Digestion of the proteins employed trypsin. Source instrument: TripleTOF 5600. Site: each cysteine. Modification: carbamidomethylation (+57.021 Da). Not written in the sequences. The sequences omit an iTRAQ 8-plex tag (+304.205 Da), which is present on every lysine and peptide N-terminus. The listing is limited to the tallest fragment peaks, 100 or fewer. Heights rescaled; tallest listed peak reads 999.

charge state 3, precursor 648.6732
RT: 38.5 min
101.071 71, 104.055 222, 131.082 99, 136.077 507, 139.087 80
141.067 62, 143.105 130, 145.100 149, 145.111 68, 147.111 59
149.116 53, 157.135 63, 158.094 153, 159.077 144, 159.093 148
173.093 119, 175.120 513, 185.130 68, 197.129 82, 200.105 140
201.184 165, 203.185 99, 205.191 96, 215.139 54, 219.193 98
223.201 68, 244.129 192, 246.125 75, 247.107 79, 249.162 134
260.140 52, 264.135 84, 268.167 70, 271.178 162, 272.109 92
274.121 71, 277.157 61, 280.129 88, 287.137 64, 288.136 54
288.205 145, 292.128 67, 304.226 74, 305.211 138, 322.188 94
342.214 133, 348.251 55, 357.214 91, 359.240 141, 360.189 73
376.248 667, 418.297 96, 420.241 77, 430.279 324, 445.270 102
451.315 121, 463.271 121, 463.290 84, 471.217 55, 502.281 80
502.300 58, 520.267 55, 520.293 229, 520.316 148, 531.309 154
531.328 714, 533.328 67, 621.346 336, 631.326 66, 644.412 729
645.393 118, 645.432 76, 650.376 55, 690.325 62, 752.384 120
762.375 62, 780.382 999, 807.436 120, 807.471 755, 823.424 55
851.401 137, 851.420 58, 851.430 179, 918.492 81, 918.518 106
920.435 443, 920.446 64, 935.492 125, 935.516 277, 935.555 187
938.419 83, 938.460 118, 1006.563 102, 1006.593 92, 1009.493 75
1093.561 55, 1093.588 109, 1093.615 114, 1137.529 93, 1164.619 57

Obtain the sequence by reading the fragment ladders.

The 3+ precursor ion, m/z 648.6732, has neutral mass 1942.998 Da.

y ladder as read from the C-terminus, with water plus a proton (19.018) as the base:
y1 175.120: +156.102 = R
y2 288.205: +113.085 = L/I
y3 359.240: +71.035 = A
y4 430.279: +71.039 = A
y5 531.328: +101.049 = T
y6 644.412: +113.084 = L/I
y7 807.471: +163.059 = Y
y8 935.516: +128.045 = Q
y9 1006.563: +71.047 = A
y10 1093.588: +87.025 = S
y11 1164.619: +71.031 = A
Interval from the last y ion to the full peptide (MH+): 779.39 = unidentified residues

b series read N-terminus first; origin at a proton (1.007):
b1 376.248: +375.241 = A with the terminal +304.21
b2 463.290: +87.042 = S
b? 780.382: +317.092 = unidentified residues
b? 851.420: +71.038 = A
b? 938.460: +87.040 = S
b? 1009.493: +71.033 = A

Result: AS<gap 317.092>ASAQYLTAALR, incomplete where a mass is shown. L = Leu or Ile.

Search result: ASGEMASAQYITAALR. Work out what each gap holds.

GEM accounts for the 317.092 gap (calc. 317.105).
Peptide mass: 1943.009 Da (calculated).

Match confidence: confident
Peak assignments: Imm-Q (101.07) | Imm-M (104.06) | int AS-CO (131.08) | Imm-Y (136.08) | int AS-H2O (141.07) | y1-NH3 (158.09) | int AS (159.08) | int TA (173.09) | y1 (175.12) | int IT-H2O (197.13) | int AQ (200.11) | int IT (215.14) | int TAA (244.13) | int QY-CO (264.14) | y2-NH3 (271.18) | int SAQ (287.14) | y2 (288.21) | int QY (292.13) | cleaved tag (305.21) | y3-NH3 (342.21) | a1 (348.25) | int ITAA (357.21) | y3 (359.24) | b1 (376.25) | y4 (430.28) | b2-H2O (445.27) | b2 (463.29) | b3-H2O (502.30) | y5 (531.33) | b4-H2O (631.33) | y6 (644.41) | b5-H2O (762.38) | b5 (780.38) | y7 (807.47) | a6 (823.42) | b6 (851.42) | y8-NH3 (918.49) | b7-H2O (920.45) | y8 (935.52) | b7 (938.46) | y9 (1006.56) | b8 (1009.49) | y10 (1093.59) | b9 (1137.53) | y11 (1164.62)